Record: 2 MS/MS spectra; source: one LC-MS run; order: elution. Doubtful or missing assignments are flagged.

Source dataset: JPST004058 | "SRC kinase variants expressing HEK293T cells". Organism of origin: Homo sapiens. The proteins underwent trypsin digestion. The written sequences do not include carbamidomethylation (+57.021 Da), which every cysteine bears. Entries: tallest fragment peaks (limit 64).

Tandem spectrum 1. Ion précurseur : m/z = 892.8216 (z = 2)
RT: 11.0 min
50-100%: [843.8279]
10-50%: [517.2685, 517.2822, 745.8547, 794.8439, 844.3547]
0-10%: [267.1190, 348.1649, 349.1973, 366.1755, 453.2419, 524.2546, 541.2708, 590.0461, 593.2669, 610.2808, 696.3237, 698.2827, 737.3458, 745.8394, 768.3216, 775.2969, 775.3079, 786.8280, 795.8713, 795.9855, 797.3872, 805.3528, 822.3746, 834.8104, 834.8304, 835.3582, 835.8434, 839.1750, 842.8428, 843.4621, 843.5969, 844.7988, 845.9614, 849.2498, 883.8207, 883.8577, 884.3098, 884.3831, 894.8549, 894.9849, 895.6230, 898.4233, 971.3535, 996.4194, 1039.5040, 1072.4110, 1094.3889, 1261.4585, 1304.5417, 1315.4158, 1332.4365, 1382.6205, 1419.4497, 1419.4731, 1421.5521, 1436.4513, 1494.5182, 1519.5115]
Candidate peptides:
1. HEVSAS[+79.9663]TQS[+79.9663]T[+79.9663]PASSR [0.90]
2. HEVS[+79.9663]ASTQS[+79.9663]T[+79.9663]PASSR [0.05]
Modifications: phosphorylation on S6, phosphorylation on S9 and phosphorylation on T10
Error: +3.9 ppm
Matched intensity: 47%
Neutral mass: 1783.629 Da
Assignments for the first candidate:
- y5, 517.2685
- y6, 698.2827
- y9, 1094.3889
- y11, 1332.4365
- y12, 1419.4497
- b3, 366.1755
- b5, 524.2546
- b12, 1436.4513
- y9-H3PO4, 996.4194
- y11-NH3, 1315.4158
- y14-H3PO4^2, 775.2969
- b3-H2O, 348.1649
- b6-H3PO4, 593.2669
- b8-H3PO4, 822.3746
- precursor-H3PO4^2, 843.8279
- precursor-H2O^2, 883.8207
- precursor-NH3^2, 884.3098

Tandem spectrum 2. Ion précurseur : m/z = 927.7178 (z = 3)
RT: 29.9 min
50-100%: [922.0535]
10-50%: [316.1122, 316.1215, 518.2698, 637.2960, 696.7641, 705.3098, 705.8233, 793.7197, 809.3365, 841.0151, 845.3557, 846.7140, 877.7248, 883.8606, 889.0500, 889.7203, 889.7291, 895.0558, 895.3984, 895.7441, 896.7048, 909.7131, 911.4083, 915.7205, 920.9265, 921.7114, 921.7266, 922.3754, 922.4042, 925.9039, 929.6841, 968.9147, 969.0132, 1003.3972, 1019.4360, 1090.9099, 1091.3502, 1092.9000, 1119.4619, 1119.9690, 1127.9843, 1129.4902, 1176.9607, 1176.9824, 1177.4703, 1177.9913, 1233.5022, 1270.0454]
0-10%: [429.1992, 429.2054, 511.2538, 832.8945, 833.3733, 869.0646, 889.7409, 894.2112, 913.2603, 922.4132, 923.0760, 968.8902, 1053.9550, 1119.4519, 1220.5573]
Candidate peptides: not identified
Neutral mass: 2780.132 Da